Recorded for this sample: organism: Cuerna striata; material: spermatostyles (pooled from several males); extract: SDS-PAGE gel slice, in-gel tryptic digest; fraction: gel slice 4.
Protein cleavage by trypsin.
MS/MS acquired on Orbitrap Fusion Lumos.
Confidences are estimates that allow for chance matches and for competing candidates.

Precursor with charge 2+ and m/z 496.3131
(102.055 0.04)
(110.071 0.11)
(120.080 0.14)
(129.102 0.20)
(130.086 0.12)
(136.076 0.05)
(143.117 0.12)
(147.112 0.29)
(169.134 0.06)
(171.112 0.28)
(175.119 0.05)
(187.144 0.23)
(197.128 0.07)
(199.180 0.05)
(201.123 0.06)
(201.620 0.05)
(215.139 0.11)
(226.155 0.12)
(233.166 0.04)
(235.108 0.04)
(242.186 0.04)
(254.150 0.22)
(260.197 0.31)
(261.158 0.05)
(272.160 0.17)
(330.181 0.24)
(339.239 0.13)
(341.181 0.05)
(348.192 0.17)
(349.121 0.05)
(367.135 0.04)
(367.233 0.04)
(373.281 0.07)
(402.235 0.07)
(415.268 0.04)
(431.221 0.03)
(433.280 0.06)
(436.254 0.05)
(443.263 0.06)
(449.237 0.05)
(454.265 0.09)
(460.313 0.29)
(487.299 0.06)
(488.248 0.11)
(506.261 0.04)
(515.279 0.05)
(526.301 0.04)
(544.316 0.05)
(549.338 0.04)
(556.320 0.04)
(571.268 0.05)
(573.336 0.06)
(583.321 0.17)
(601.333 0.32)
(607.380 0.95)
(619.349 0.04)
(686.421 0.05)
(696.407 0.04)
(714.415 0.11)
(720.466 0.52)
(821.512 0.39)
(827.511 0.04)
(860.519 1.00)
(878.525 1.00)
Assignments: y1 +K at 147.112; y2 +I at 260.197; y3 +I at 373.281; y4 +S at 460.313; y5 +F at 607.380; y6 +L at 720.466; y7 +T at 821.512; y8 +G at 878.525; b2 +LG at 171.112; b3 +T at 272.160; b6 +LFS at 619.349; y1-H2O at 129.102; y1-NH3 at 130.086; y2-H2O at 242.186; y8-H2O at 860.519; b3-H2O at 254.150; b4-H2O at 367.233; b6-H2O at 601.333; b7-H2O at 714.415; a2 at 143.117; internal TL-CO at 187.144; internal TL-H2O at 197.128; internal SI at 201.123; internal TL at 215.139; internal LF-CO at 233.166; internal FS at 235.108; internal LF at 261.158; internal LFS-H2O at 330.181; internal LFS at 348.192; internal TLFS at 449.237; immonium F at 120.080
Candidate: LGTLFSIIK
Probability correct: 99%
Molecular formula: C48H82N10O12
Calculated mass: 990.6114 Da
Precursor mass error: +0.3 ppm
Bond coverage: 8 of 8
Stretches of unproven order: none